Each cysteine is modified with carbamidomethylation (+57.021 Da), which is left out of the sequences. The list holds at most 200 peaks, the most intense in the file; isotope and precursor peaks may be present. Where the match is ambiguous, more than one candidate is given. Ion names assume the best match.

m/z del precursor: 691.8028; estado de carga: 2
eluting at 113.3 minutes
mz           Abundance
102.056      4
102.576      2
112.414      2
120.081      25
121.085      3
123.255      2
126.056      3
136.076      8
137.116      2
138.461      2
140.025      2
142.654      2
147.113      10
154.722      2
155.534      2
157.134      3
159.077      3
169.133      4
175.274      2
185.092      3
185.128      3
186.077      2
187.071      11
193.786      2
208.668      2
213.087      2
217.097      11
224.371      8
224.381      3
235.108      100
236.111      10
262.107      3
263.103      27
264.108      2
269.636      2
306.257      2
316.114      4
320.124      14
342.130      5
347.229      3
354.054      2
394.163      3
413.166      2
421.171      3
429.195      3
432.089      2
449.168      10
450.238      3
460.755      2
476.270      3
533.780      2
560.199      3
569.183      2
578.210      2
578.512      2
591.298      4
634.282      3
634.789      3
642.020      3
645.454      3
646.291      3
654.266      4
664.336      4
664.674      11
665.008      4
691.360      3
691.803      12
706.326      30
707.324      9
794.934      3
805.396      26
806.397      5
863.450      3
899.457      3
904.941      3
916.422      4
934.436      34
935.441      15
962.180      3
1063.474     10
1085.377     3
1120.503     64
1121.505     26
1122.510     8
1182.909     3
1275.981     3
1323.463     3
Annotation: y1 at 147.11; y3 at 347.23; y4 at 476.27; y5 at 591.30; y6 at 706.33; y7 at 805.40; y8 at 934.44; y9 at 1063.47; y10 at 1120.50; y11++ at 634.28; b2 at 263.10; b3 at 320.12; b4 at 449.17; b5 at 578.21; y8-H2O at 916.42; b5-H2O at 560.20; a2 at 235.11; a4 at 421.17; p++ at 691.80; internal-GE-CO at 159.08; internal-GE at 187.07; internal-GEE at 316.11; Imm-E at 102.06; Imm-F at 120.08; Imm-F M+1 at 121.09; a2 M+1 at 236.11; b2 M+1 at 264.11; y11++ M+1 at 634.79; y6 M+1 at 707.32; y7 M+1 at 806.40; y8 M+1 at 935.44; y10 M+1 at 1121.51; y10 M+2 at 1122.51
Candidate: N(deam)FGEEVDDESLK
Conf.: confident
Competing matches: none
Modifications: deamidation on N1 | Monoisotopic mass: 1381.5885 Da | Explained intensity: 74% | Source protein: Polyadenylate-binding protein 4 (PABPC4, Q13310) | Organism: Homo sapiens

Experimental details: The analysed material came from Homo sapiens. Conditions of this sample: material: cells; strain: 143B.TK- and its rho0 derivative (mixed); method: SILAC labelling, Q Exactive; silac mix: rho0 cells versus parental 143B.TK- cells. Protease: trypsin. Fragmentation | HCD.